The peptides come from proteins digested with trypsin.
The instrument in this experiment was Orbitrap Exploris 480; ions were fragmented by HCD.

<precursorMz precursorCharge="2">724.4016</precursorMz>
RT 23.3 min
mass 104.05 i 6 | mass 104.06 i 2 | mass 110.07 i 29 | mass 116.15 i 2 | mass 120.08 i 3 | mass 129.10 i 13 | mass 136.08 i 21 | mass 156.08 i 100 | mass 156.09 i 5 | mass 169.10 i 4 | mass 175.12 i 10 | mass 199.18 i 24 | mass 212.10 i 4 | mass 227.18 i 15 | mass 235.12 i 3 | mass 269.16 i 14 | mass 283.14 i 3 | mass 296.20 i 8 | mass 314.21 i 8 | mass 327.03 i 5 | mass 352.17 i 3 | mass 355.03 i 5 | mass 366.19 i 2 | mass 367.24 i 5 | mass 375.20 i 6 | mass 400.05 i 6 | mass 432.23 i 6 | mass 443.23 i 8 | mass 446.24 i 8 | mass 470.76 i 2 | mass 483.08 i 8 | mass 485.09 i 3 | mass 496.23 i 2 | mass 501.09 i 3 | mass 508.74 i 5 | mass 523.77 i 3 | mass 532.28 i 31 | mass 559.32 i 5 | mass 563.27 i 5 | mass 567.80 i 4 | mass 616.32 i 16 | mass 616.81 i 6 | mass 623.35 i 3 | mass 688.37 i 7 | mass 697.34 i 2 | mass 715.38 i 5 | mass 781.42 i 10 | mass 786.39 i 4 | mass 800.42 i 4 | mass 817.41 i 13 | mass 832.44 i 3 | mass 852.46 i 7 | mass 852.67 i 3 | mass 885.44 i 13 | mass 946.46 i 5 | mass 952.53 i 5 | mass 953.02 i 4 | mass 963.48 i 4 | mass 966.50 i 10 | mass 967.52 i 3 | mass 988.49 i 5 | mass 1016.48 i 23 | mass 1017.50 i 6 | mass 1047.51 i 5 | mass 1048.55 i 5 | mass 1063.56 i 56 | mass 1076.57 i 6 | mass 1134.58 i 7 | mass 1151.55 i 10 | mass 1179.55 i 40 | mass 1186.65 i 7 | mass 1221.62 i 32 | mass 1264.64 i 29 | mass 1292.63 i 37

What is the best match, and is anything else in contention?
IISAPNAGTSVYVR
Reliability: 99%

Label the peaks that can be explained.
175.12: y1; 623.35: y5; 781.42: y7; 852.46: y8; 966.50: y9; 1063.56: y10; 532.28: y10^2+; 1134.58: y11; 567.80: y11^2+; 1221.62: y12; 227.18: b2; 314.21: b3; 523.77: y10-17^2+; 296.20: b3-18; 367.24: b4-18; 199.18: a2; 283.14: internal-APN; 136.08: imm. Y

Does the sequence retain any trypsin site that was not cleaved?
No site was missed.

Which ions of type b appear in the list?
b2 and b3.

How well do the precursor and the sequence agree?
m/z calculated: 724.3988. Resulting error: +3.8 ppm.

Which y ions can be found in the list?
y1, y5, y7, y8, y9, y10, y11 and y12.